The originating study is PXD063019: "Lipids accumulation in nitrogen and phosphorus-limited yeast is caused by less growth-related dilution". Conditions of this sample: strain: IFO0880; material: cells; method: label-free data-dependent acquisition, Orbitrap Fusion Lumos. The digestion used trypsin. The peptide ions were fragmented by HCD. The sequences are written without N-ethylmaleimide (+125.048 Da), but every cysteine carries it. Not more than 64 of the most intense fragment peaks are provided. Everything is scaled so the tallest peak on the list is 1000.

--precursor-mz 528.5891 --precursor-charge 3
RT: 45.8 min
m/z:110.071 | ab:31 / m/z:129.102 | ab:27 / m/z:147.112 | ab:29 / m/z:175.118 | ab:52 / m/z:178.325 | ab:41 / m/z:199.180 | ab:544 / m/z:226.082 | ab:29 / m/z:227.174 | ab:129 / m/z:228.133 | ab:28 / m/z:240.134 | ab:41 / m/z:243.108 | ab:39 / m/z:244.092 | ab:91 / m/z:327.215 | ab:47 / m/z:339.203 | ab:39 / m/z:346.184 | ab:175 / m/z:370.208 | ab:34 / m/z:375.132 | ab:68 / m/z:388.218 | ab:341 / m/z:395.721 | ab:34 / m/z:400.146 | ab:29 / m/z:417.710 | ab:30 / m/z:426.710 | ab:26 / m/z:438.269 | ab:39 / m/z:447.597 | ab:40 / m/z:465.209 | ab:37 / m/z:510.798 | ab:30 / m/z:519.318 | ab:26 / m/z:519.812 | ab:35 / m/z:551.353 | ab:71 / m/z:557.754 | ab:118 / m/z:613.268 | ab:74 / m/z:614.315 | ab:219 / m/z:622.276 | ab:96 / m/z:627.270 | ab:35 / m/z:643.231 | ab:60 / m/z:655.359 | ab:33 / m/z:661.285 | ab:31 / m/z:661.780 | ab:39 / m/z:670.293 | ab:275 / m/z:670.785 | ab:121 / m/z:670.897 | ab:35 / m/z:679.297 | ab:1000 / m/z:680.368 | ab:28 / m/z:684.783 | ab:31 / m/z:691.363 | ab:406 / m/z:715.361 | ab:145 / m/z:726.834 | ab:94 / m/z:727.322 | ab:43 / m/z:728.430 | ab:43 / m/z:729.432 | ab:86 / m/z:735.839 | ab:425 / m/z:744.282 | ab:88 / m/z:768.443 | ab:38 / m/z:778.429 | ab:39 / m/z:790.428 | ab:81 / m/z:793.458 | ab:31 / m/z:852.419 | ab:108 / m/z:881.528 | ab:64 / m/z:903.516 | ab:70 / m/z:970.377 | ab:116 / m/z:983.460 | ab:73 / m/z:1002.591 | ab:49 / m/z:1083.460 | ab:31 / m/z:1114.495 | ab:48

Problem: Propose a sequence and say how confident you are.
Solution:
#1 LLNEMMHTPEPGSK, very high, 99%

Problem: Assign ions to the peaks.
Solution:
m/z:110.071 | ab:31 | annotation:H immonium / m/z:129.102 | ab:27 | annotation:y1-18 / m/z:147.112 | ab:29 | annotation:y1 / m/z:175.118 | ab:52 | annotation:? / m/z:178.325 | ab:41 | annotation:? / m/z:199.180 | ab:544 | annotation:a2 / m/z:226.082 | ab:29 | annotation:internal-NE-18 / m/z:227.174 | ab:129 | annotation:b2 / m/z:228.133 | ab:28 | annotation:internal-LN / m/z:240.134 | ab:41 | annotation:? / m/z:243.108 | ab:39 | annotation:? / m/z:244.092 | ab:91 | annotation:internal-NE / m/z:327.215 | ab:47 | annotation:? / m/z:339.203 | ab:39 | annotation:? / m/z:346.184 | ab:175 | annotation:? / m/z:370.208 | ab:34 | annotation:y4-18 / m/z:375.132 | ab:68 | annotation:internal-NEM / m/z:388.218 | ab:341 | annotation:y4 / m/z:395.721 | ab:34 | annotation:? / m/z:400.146 | ab:29 | annotation:internal-MMH / m/z:417.710 | ab:30 | annotation:y8-18^2 / m/z:426.710 | ab:26 | annotation:y8^2 / m/z:438.269 | ab:39 | annotation:? / m/z:447.597 | ab:40 | annotation:? / m/z:465.209 | ab:37 | annotation:internal-HTPE / m/z:510.798 | ab:30 | annotation:? / m/z:519.318 | ab:26 | annotation:? / m/z:519.812 | ab:35 | annotation:? / m/z:551.353 | ab:71 | annotation:? / m/z:557.754 | ab:118 | annotation:y10^2 / m/z:613.268 | ab:74 | annotation:y11-18^2 / m/z:614.315 | ab:219 | annotation:y6 / m/z:622.276 | ab:96 | annotation:y11^2 / m/z:627.270 | ab:35 | annotation:? / m/z:643.231 | ab:60 | annotation:? / m/z:655.359 | ab:33 | annotation:? / m/z:661.285 | ab:31 | annotation:? / m/z:661.780 | ab:39 | annotation:? / m/z:670.293 | ab:275 | annotation:y12-18^2 / m/z:670.785 | ab:121 | annotation:y12-17^2 / m/z:670.897 | ab:35 | annotation:? / m/z:679.297 | ab:1000 | annotation:y12^2 / m/z:680.368 | ab:28 | annotation:? / m/z:684.783 | ab:31 | annotation:? / m/z:691.363 | ab:406 | annotation:? / m/z:715.361 | ab:145 | annotation:y7 / m/z:726.834 | ab:94 | annotation:y13-18^2 / m/z:727.322 | ab:43 | annotation:y13-17^2 / m/z:728.430 | ab:43 | annotation:? / m/z:729.432 | ab:86 | annotation:? / m/z:735.839 | ab:425 | annotation:y13^2 / m/z:744.282 | ab:88 | annotation:? / m/z:768.443 | ab:38 | annotation:? / m/z:778.429 | ab:39 | annotation:? / m/z:790.428 | ab:81 | annotation:? / m/z:793.458 | ab:31 | annotation:? / m/z:852.419 | ab:108 | annotation:y8 / m/z:881.528 | ab:64 | annotation:? / m/z:903.516 | ab:70 | annotation:? / m/z:970.377 | ab:116 | annotation:? / m/z:983.460 | ab:73 | annotation:y9 / m/z:1002.591 | ab:49 | annotation:? / m/z:1083.460 | ab:31 | annotation:? / m/z:1114.495 | ab:48 | annotation:y10

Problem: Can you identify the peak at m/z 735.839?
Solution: Ion: y13^2. m/z: 735.839. Corresponds to the last 13 residues (LNEMMHTPEPGSK), charge 2+.